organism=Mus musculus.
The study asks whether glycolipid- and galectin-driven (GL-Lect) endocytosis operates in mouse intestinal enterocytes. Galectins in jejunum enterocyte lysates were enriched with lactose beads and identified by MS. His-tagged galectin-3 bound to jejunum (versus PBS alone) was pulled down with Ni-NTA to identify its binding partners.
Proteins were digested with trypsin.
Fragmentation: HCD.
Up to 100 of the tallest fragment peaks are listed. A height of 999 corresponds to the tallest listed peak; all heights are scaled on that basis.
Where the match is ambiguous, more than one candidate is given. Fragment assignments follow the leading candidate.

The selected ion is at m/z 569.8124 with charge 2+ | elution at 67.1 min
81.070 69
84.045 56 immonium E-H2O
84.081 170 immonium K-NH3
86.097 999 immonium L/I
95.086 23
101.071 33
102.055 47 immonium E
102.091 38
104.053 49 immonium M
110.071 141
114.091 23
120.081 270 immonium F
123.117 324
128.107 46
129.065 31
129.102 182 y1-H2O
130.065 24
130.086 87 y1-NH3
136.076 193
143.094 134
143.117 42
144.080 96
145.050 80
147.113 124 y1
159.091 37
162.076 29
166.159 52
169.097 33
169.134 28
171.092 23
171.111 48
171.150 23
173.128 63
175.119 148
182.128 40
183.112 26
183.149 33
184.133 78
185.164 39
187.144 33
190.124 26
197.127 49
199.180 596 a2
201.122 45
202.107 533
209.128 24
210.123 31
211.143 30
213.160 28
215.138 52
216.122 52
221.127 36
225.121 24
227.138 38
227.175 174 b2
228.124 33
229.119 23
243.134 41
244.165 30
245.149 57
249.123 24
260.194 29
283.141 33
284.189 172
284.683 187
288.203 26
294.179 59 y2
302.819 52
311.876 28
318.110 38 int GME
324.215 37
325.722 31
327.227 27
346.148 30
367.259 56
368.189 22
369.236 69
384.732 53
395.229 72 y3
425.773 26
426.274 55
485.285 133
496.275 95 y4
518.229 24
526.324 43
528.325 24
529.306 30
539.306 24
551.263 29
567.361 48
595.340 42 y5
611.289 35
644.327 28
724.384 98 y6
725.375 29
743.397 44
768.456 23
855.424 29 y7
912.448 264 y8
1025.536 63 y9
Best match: ILGMEVTTFK - confident
Mods: none
Calculated monoisotopic mass: 1137.6104 Da
Error: -0.1 ppm
Matched intensity: 43%
Bond coverage: 9 of 9
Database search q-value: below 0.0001
Taxon: Mus musculus
Observed mass: 1137.610 Da
Order not fixed by the main ion series: none